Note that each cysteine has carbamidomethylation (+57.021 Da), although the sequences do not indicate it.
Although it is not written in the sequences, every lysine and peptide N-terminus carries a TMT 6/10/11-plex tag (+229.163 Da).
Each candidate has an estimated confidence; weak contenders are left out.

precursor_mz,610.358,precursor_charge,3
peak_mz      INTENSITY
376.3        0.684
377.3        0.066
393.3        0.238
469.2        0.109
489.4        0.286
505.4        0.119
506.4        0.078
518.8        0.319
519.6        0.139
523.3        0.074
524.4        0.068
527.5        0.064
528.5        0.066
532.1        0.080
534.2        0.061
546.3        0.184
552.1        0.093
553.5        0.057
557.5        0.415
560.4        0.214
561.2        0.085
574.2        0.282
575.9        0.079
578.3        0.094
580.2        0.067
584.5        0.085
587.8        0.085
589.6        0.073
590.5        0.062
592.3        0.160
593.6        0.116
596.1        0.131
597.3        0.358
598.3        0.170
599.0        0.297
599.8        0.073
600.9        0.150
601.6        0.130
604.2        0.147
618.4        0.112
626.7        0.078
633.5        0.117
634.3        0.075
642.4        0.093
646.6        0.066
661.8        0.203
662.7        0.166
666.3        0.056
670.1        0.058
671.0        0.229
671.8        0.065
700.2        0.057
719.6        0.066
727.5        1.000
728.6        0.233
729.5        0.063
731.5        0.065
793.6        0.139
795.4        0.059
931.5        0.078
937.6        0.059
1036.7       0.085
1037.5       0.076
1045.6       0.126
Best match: SPLEAPLVCSGLK 0.99
PTMs: only the fixed ones
Matched intensity: 42%
Bonds covered: 9 of 12
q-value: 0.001
Organism: Homo sapiens
Measured neutral mass: 1828.052 Da
Order not shown by the fragments: S1-L3, P6-L7
Fragment annotation: 727.5: b5 or b12 2+; 376.3: y1; 518.8: b8 2+; 599.0: b9 2+; 489.4: y2; 671.0: b11 2+; 546.3: y3; 793.6: y5; 633.5: y4; 469.2: b7 2+; 642.4: b10 2+; 552.1: y8 2+; 587.8: y9 2+; 1036.7: b8; 377.3: y1 isotope; 528.5: y3-H2O; 527.5: b3; 937.6: b7

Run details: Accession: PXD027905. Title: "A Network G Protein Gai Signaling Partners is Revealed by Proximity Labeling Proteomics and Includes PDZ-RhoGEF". Sample: Homo sapiens. Digest: trypsin. Precursors were fragmented using CID; instrument: Orbitrap Fusion. Fragments were measured at unit resolution, so match them within 0.5 m/z.